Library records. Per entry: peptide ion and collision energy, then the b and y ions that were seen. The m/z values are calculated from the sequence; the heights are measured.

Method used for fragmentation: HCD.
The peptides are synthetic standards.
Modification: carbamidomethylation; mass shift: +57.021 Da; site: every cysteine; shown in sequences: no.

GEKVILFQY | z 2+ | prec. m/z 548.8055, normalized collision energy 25
182.081;0.662 "y1"
187.071;0.067 "b2"
310.140;0.371 "y2"
315.166;0.069 "b3"
320.705;0.047 "b6++"
394.239;0.160 "b7++"
414.235;0.229 "b4"
457.208;0.161 "y3"
458.269;0.057 "b8++"
527.319;0.545 "b5"
570.292;0.078 "y4"
640.403;1.000 "b6"
683.376;0.014 "y5"
782.445;0.016 "y6"
787.471;0.636 "b7"
910.540;0.061 "y7"
915.530;0.348 "b8"

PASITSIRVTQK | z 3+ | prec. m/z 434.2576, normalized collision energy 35
147.113;0.438 "y1"
169.097;0.539 "b2"
256.129;0.271 "b3"
275.171;0.062 "y2"
369.213;0.049 "b4"
376.219;0.125 "y3"
413.743;0.029 "b8++"
416.256;0.057 "y7++"
463.277;0.051 "b9++"
466.780;0.440 "y8++"
475.287;0.046 "y4"
513.801;0.074 "b10++"
523.322;0.281 "y9++"
557.293;0.044 "b6"
566.838;0.732 "y10++"
602.356;0.662 "y11++"
631.389;0.111 "y5"
744.473;0.151 "y6"
831.505;0.476 "y7"
932.552;1.000 "y8"
1045.636;0.077 "y9"

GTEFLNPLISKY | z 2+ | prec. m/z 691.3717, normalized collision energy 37
159.076;0.486 "b2"
182.081;0.111 "y1"
288.119;0.524 "b3"
310.176;0.662 "y2"
360.718;0.062 "y6++"
397.208;1.000 "y3"
435.187;0.159 "b4"
510.292;0.394 "y4"
548.271;0.043 "b5"
623.376;0.077 "y5"
662.314;0.018 "b6"
720.429;0.678 "y6"
759.367;0.016 "b7"
834.472;0.224 "y7"
872.451;0.015 "b8"
947.556;0.104 "y8"
1094.625;0.082 "y9"
1223.667;0.031 "y10"

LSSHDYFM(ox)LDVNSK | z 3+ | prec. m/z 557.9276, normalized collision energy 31
147.113;0.098 "y1"
201.123;0.091 "b2"
234.145;0.203 "y2"
348.188;0.298 "y3"
352.156;0.023 "b6++"
425.214;0.029 "b4"
425.690;0.073 "b7++"
447.256;0.463 "y4"
499.208;0.125 "b8++"
540.241;0.163 "b5"
562.283;0.818 "y5"
613.263;0.023 "b10++"
675.367;1.000 "y6"
692.814;0.099 "y11++"
703.305;0.318 "b6"
736.330;0.094 "y12++"
779.846;0.239 "y13++"
822.403;0.322 "y7"
850.373;0.579 "b7"
969.471;0.054 "y8"
997.408;0.173 "b8"
1132.534;0.032 "y9"
1225.519;0.017 "b10"
1247.561;0.044 "y10"

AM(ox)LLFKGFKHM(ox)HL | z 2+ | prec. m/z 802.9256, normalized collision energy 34
219.080;1.000 "b2"
269.161;0.839 "y2"
332.164;0.894 "b3"
416.196;0.227 "y3"
553.255;0.241 "y4"
637.347;0.243 "y10++"
885.440;0.227 "y7"
1160.603;0.274 "y9"
1273.687;0.145 "y10"

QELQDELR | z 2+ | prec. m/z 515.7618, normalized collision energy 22
175.119;0.161 "y1"
258.108;0.278 "b2"
288.203;0.295 "y2"
330.669;0.180 "y5++"
371.193;0.210 "b3"
387.211;0.465 "y6++"
417.246;0.255 "y3"
451.733;0.011 "y7++"
499.251;0.048 "b4"
532.273;1.000 "y4"
614.278;0.018 "b5"
660.331;0.621 "y5"
743.321;0.023 "b6"
773.415;0.527 "y6"
856.405;0.007 "b7"
902.458;0.066 "y7"

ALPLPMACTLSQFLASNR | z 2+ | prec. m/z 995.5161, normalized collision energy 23
175.119;0.016 "y1"
185.128;0.011 "b2"
282.181;0.145 "b3"
289.162;0.008 "y2"
376.194;0.065 "y3"
395.265;0.132 "b4"
447.231;0.086 "y4"
492.318;0.010 "b5"
560.315;0.014 "y5"
623.359;0.028 "b6"
694.396;0.042 "b7"
707.383;0.016 "y6"
798.387;0.493 "y14++"
835.442;0.014 "y7"
854.426;0.014 "b8"
903.456;1.000 "y16++"
922.474;0.083 "y8"
955.474;0.018 "b9"
959.997;0.012 "y17++"
1035.558;0.011 "y9"
1068.558;0.030 "b10"
1136.606;0.015 "y10"
1296.636;0.050 "y11"
1595.767;0.121 "y14"

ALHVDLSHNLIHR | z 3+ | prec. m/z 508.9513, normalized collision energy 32
175.119;0.429 "y1"
185.128;0.079 "b2"
312.178;0.338 "y2"
322.187;0.551 "b3"
326.698;0.051 "y5++"
368.703;0.019 "b7++"
395.228;0.328 "y6++"
421.256;0.058 "b4"
425.262;0.575 "y3"
437.233;0.173 "b8++"
438.744;0.216 "y7++"
494.254;0.330 "b9++"
495.286;0.349 "y8++"
536.283;0.185 "b5"
538.346;0.610 "y4"
550.796;0.061 "b10++"
552.799;0.533 "y9++"
602.333;0.901 "y10++"
649.367;0.083 "b6"
652.389;1.000 "y5"
670.863;0.689 "y11++"
736.399;0.176 "b7"
789.448;0.169 "y6"
873.458;0.023 "b8"
876.480;0.194 "y7"
987.501;0.020 "b9"
989.564;0.066 "y8"
1104.591;0.236 "y9"
1203.659;0.060 "y10"
1213.669;0.024 "b11"

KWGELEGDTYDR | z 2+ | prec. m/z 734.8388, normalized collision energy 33
175.119;0.372 "y1"
290.146;0.032 "y2"
315.182;0.111 "b2"
372.203;0.029 "b3"
453.209;0.031 "y3"
501.246;0.043 "b4"
554.257;0.374 "y4"
614.330;0.039 "b5"
669.284;0.040 "y5"
670.791;0.052 "y11++"
726.305;0.457 "y6"
743.372;0.044 "b6"
855.348;0.280 "y7"
915.421;0.064 "b8"
968.432;0.316 "y8"
1016.468;0.013 "b9"
1097.475;0.109 "y9"
1154.496;1.000 "y10"
1179.532;0.010 "b10"
1294.559;0.048 "b11"
1340.575;0.577 "y11"

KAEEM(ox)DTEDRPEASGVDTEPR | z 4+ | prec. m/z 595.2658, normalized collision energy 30
175.119;0.049 "y1"
200.139;0.019 "b2"
251.635;0.040 "y4++"
272.172;0.458 "y2"
309.148;0.043 "y5++"
329.182;0.018 "b3"
358.682;0.019 "y6++"
360.647;0.013 "b6++"
401.214;0.137 "y3"
411.171;0.050 "b7++"
458.225;0.031 "b4"
502.262;0.419 "y4"
535.895;0.011 "b14+++"
579.275;0.013 "y11++"
605.260;0.024 "b5"
611.256;0.035 "b10++"
617.289;0.907 "y5"
714.839;0.030 "y13++"
716.357;0.042 "y6"
720.287;0.056 "b6"
724.304;0.093 "b12++"
759.822;0.177 "b13++"
773.379;0.059 "y7"
779.361;0.067 "y14++"
803.339;0.131 "b14++"
821.335;0.021 "b7"
831.849;1.000 "b15++"
881.383;0.166 "b16++"
887.398;0.019 "y16++"
938.897;0.068 "b17++"
989.421;0.015 "b18++"
1065.404;0.017 "b9"

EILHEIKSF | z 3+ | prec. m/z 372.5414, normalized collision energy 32
166.086;0.429 "y1"
243.134;0.019 "b2"
253.118;0.274 "y2"
380.703;1.000 "y6++"
381.213;0.591 "y3"
437.245;0.314 "y7++"
493.277;0.115 "b4"
494.297;0.125 "y4"
623.340;0.179 "y5"
760.399;0.095 "y6"